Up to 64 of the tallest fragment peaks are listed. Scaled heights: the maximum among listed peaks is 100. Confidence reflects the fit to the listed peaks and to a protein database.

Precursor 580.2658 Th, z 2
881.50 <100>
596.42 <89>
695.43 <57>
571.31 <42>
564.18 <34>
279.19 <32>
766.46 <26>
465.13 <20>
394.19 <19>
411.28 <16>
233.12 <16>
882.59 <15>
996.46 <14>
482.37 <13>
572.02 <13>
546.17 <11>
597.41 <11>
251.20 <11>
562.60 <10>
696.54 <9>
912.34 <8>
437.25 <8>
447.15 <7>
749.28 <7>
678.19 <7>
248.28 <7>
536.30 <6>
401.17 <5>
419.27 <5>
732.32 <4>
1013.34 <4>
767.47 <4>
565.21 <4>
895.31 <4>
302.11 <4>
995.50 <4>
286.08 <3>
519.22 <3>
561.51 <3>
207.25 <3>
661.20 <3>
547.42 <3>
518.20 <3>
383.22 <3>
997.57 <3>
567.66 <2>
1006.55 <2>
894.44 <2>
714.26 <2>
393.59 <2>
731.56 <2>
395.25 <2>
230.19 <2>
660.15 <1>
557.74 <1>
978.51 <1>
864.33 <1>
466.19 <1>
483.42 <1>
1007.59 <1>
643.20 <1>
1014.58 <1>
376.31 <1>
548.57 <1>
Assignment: YDDAVNAYTK
Estimated probability: 0.99
Not ruled out: nothing close
Modifications: none
Elemental formula: C51H74N12O19
Calculated monoisotopic mass: 1158.5193 Da
Mass error: -2.0 ppm
Explained intensity: 86%
Bonds covered: 9 of 9
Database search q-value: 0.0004
Fragment annotation:
  248.28 y2+
  251.20 a2+
  279.19 b2+
  394.19 b3+
  395.25 b3+ iso1
  411.28 y3+
  437.25 a4+
  447.15 b4-H2O+
  465.13 b4+
  466.19 b4+ iso1
  482.37 y4+
  483.42 y4+ iso1
  536.30 a5+
  546.17 b5-H2O+
  564.18 b5+
  565.21 b5+ iso1
  571.31 p-H2O++
  596.42 y5+
  597.41 y5+ iso1
  661.20 b6-NH3+
  678.19 b6+
  695.43 y6+
  696.54 y6+ iso1
  732.32 b7-NH3+
  749.28 b7+
  766.46 y7+
  767.47 y7+ iso1
  881.50 y8+
  882.59 y8+ iso1
  894.44 b8-H2O+
  895.31 b8-NH3+
  912.34 b8+
  995.50 b9-H2O+
  996.46 y9+
  997.57 y9+ iso1
  1013.34 b9+

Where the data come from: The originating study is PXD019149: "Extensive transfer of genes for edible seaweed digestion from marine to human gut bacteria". The sample under study is from Bacteroides thetaiotaomicron. Experimental condition: strain: 3731. The proteins underwent trypsin digestion. Instrument: LTQ Orbitrap Classic; fragmentation: CID. Fragments were measured at unit resolution, so match them within 0.5 m/z.